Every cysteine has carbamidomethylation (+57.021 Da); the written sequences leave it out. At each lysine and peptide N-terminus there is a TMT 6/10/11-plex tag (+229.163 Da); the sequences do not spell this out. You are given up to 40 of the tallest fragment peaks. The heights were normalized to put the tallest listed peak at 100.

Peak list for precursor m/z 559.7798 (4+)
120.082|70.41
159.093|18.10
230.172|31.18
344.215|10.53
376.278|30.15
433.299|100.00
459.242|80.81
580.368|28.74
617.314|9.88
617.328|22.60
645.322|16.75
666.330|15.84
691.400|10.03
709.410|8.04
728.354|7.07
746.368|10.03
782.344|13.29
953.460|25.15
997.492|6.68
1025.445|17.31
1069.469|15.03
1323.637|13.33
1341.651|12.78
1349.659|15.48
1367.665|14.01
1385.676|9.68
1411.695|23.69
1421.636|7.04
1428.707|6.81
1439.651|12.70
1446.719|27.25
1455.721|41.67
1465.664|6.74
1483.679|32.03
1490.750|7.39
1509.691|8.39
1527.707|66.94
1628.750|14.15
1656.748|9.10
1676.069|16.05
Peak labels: 376.278: y1 +K, 433.299: y2 +G, 580.368: y3 +F, 709.410: y4 +E, 1490.750: y11, 344.215: b1 +N, 459.242: b2 +D, 645.322: b3 +W, 746.368: b4 +T, 1527.707: b11, 1656.748: b12 +E, 691.400: y4-H2O, 728.354: b4-H2O, 1509.691: b11-H2O, 617.328: a3, 1628.750: a12, 120.082: imm(F), 159.093: imm(W), 230.172: tag ion
Interpretation: NDWTPFLLTGDEFGK and a calcium ion in place of two protons (+37.947 Da), position not fixed by the fragments [very likely, 90%]
Protein's organism: Cupriavidus necator

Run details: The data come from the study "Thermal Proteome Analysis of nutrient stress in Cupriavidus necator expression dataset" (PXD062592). Organism(s): Cupriavidus necator H16. Experimental condition: strain: H16; material: cells. Protein digestion was performed with trypsin. Source instrument: Q Exactive. Fragment m/z values are singly charged equivalents where a charge could be assigned, and as recorded otherwise.